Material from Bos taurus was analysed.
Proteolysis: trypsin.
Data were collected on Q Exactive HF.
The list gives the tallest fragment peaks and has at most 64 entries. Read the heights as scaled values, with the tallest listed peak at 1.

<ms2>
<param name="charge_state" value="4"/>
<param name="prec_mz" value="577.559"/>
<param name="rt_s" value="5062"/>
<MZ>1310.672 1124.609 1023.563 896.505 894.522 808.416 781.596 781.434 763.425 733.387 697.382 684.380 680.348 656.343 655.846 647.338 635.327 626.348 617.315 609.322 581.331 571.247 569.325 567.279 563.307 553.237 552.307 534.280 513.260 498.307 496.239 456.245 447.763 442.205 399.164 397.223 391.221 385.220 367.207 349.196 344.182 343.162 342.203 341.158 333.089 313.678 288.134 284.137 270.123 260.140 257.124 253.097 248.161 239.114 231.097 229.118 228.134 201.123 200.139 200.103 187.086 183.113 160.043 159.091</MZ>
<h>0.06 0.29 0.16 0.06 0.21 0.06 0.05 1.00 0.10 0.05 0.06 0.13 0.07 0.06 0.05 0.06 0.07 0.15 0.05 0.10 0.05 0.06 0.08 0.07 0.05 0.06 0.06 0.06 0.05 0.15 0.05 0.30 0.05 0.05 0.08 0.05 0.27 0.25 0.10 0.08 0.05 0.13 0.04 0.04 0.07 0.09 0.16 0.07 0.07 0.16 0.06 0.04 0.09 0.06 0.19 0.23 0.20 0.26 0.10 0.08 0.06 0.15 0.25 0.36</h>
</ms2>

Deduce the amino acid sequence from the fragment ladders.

The uncharged mass of the precursor at m/z 577.559 (4+) is 2306.207 Da.

y fragments, read from the C-terminus, starting with one water and one proton (19.018):
y2 248.161: +229.143 = a gap consistent with K + T
y3 385.220: +137.059 = H
y4 498.307: +113.087 = L/I
y5 684.380: +186.073 = W
y6 781.434: +97.054 = P
y7 894.522: +113.088 = L/I
y8 1023.563: +129.041 = E
y9 1124.609: +101.046 = T
y10 1310.672: +186.063 = W
From the final y ion to the whole peptide (MH+): 996.54 = a gap (residues unknown)

Beginning at a proton (1.007), read the b ions from the N-terminus:
b2 229.118: +228.111 = a gap consistent with D + L/I, or E + V, or M + P
b3 342.203: +113.085 = L/I
b4 456.245: +114.042 = N
b5 569.325: +113.080 = L/I
b6 626.348: +57.023 = G
b7 697.382: +71.034 = A

From b 697.382, y 1310.672 and the neutral mass: 300.17 = a gap (residues unknown)

From these steps alone: [228.111]LNLGA[300.17]WTELPWLH[229.143]. L stands for leucine or isoleucine, which have the same mass.

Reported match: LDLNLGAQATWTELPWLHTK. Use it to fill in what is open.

Gap 228.111 -> LD (228.111)
Gap 300.17 -> QAT (300.143)
Gap 229.143 -> TK (229.143)
The whole peptide comes to 2306.206 Da, against 2306.207 measured.

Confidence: 99%
Fragment ions:
ion	m/z
y_2	248.161
y_3	385.220
y_4	498.307
y_5	684.380
y_6	781.434
y_6++	391.221
y_7	894.522
y_7++	447.763
y_8	1023.563
y_9	1124.609
y_10	1310.672
y_10++	655.846
b_2	229.118
b_3	342.203
b_4	456.245
b_5	569.325
b_6	626.348
b_7	697.382
y_3-H2O	367.207
y_6-H2O	763.425
y_10-NH3++	647.338
y_12-NH3++	733.387
b_5-NH3	552.307
b_6-NH3	609.322
b_7-NH3	680.348
b_8-NH3	808.416
a_2	201.123
internal AQ	200.103
internal LN-CO	200.139
internal LN	228.134
internal TE	231.097
internal HT	239.114
internal GAQ	257.124
internal TW-CO	260.140
internal TW-H2O	270.123
internal PW	284.137
internal TW	288.134
internal DLN	343.162
internal TEL	344.182
internal LPW	397.223
internal PWLH	534.280
internal PWLHT	635.327
imm. W	159.091
y_10++ 13C	656.343